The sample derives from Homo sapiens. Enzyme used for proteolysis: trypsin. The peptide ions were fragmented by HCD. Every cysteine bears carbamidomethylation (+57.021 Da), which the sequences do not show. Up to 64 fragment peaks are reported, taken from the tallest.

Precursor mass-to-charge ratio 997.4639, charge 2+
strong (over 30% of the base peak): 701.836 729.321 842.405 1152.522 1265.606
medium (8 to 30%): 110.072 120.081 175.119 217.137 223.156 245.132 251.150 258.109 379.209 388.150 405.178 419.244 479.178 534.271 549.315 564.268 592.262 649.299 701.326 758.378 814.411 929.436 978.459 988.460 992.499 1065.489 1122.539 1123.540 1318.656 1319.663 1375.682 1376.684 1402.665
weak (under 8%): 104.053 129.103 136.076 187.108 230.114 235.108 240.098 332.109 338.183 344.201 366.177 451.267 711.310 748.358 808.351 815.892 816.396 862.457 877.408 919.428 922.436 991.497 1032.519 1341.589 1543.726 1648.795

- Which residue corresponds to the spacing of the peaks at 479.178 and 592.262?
  The spacing of 113.084 matches leucine or isoleucine (L/I), whose residue mass is 113.084.

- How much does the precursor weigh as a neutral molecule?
  Neutral mass: 1992.913 Da; formula: (m/z − 1.00728) × 2.

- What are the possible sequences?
  1) FSEDLHLSSTEVDDMIR [very strong]

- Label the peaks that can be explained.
  104.05 imm M, 110.07 imm H, 120.08 imm F, 175.12 y1, 223.16 internal LH-28, 235.11 b2, 251.15 internal LH, 332.11 internal SED, 338.18 internal HLS, 366.18 internal DLH, 419.24 y3, 451.27 internal LHLS, 479.18 b4, 534.27 y4, 564.27 a5, 592.26 b5, 649.30 y5, 701.33 a6, 701.84 y12^2, 711.31 b6-18, 729.32 b6, 758.38 y13^2, 814.41 a7, 815.89 y14^2, 816.40 y14^2 M+1, 842.41 b7, 877.41 y7, 929.44 b8, 978.46 y8, 988.46 p-18^2, 1065.49 y9, 1152.52 y10, 1265.61 y11, 1402.67 y12
Probably co-isolated: MLVSGQGPVMENAQGLGFR [z=2] - 245.13 b2, 344.20 b3, 379.21 y3, 549.32 y5, 862.46 y8, 991.50 y9, 1122.54 y10, 1318.66 y12, 1375.68 y13